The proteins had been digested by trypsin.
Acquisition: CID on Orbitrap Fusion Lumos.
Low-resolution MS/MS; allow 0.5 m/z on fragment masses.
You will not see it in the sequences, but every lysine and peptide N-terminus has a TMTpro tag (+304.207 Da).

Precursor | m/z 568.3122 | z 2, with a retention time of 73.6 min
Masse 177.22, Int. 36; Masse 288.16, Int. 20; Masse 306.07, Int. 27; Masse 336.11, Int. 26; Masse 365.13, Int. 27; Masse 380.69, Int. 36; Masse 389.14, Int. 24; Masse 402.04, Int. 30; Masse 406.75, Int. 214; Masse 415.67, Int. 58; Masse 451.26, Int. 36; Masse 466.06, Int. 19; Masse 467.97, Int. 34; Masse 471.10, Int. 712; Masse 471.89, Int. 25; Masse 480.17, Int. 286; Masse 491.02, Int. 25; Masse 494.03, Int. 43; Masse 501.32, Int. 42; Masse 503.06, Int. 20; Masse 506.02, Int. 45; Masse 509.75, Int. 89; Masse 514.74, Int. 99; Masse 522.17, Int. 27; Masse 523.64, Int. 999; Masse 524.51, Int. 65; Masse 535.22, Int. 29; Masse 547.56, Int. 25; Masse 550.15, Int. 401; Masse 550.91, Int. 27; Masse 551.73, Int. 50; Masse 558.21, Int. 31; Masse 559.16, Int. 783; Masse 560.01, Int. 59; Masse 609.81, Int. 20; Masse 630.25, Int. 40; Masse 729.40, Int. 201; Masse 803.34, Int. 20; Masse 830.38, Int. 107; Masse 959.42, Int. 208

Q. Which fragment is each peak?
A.
y2 +SA	177.22
y3 +E	306.07
y5 +VT	506.02
b1 +P	402.04
b2 +V	501.32
b3 +E	630.25
b4 +V	729.40
b5 +T	830.38
b6 +E	959.42
y4-18	389.14
precursor-18^2+	559.16

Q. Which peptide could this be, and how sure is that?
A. PVEVTESA
Reliability: near certain
Other possibilities: nothing close